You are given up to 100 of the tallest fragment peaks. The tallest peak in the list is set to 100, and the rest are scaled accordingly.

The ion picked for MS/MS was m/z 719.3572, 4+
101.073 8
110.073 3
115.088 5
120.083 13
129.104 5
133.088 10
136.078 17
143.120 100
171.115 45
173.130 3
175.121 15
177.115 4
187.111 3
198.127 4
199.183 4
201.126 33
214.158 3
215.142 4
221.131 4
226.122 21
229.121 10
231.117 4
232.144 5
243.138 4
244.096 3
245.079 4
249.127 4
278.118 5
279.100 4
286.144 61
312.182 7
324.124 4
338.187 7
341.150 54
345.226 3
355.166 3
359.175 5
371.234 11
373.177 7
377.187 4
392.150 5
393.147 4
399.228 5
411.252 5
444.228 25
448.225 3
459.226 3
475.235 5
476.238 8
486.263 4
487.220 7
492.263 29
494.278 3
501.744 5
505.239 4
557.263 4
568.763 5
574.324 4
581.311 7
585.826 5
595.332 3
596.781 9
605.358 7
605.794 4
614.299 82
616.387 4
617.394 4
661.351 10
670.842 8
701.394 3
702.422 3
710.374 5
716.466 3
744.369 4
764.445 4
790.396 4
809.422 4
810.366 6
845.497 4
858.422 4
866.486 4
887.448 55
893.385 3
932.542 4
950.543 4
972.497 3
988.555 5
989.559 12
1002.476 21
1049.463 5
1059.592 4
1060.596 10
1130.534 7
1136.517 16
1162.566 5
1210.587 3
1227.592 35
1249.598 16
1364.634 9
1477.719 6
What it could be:
* GLDISGVTHVYNYDIPQDPESYVHR (very high, 99%)
Modified residues: none
Formula: C128H188N34O42
Calculated monoisotopic mass: 2873.3620 Da
Mass error: +13.1 ppm
Intensity explained: 66%
Bond coverage: 14 of 24
Neutral mass: 2873.400 Da
Order taken from the database: G1-L2, G6-D14, S21-Y22
Fragment annotation: 101.073 (Q immonium), 110.073 (H immonium), 136.078 (Y immonium), 143.120 (a2), 171.115 (b2), 173.130 (internal-IS-28), 175.121 (y1), 198.127 (internal-PQ-28), 201.126 (internal-IS), 226.122 (internal-PQ), 229.121 (internal-LD), 244.096 (internal-QD), 278.118 (internal-YN), 279.100 (internal-YD), 286.144 (b3), 312.182 (y2), 338.187 (internal-VTH), 341.150 (internal-PQD), 371.234 (a4), 373.177 (internal-DISG), 377.187 (internal-VYN), 393.147 (internal-NYD), 399.228 (b4), 411.252 (y3), 444.228 (y7^2), 486.263 (b5), 501.744 (y8^2), 557.263 (y9-17^2), 614.299 (y10^2), 661.351 (y5), 670.842 (y11^2), 790.396 (y6), 887.448 (y7), 1002.476 (y8), 1130.534 (y9), 1227.592 (y10)

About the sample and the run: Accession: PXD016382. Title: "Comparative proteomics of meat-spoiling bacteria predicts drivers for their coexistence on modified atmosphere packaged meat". The sample: material: bacterial cells; medium: meat simulation medium; time: exponential growth phase. Proteins were digested with trypsin. For these measurements the instrument was Q Exactive HF-X and fragmentation was done by HCD.